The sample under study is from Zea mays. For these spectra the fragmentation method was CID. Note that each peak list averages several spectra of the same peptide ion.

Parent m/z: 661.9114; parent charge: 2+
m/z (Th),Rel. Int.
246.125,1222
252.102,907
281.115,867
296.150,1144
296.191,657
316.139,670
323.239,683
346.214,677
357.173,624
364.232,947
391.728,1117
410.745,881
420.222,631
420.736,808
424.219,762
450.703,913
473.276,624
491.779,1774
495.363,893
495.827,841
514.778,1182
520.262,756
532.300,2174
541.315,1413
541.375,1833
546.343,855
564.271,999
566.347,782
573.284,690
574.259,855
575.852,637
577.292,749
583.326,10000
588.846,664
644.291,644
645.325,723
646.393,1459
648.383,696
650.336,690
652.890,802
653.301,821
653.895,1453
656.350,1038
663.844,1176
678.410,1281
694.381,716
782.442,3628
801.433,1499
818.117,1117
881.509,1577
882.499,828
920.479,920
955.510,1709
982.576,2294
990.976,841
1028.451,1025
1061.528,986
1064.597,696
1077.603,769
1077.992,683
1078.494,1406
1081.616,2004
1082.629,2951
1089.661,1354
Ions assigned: 532.300 y5, 782.442 y7 +HL, 391.728 y7^2, 881.509 y8 +V, 982.576 y9 +T, 491.779 y9^2, 1081.616 y10 +V, 541.315 y10^2, 541.375 b5, 678.410 b6 +H, 1089.661 b10, 588.846 b11^2 +S, 1064.597 y10-NH3, 323.239 b3-H2O, 652.890 precursor-H2O^2, 364.232 HLL internal, 882.499 y8 isotope
Leading candidate: KLVTVHLLNASK [secure]
Formula: C60H107N17O16; Monoisotopic mass: 1321.8082 Da; From protein: indole-2-monooxygenase (CYP71C4, Q43257); Order not shown by the fragments: K1-L2, L8-A10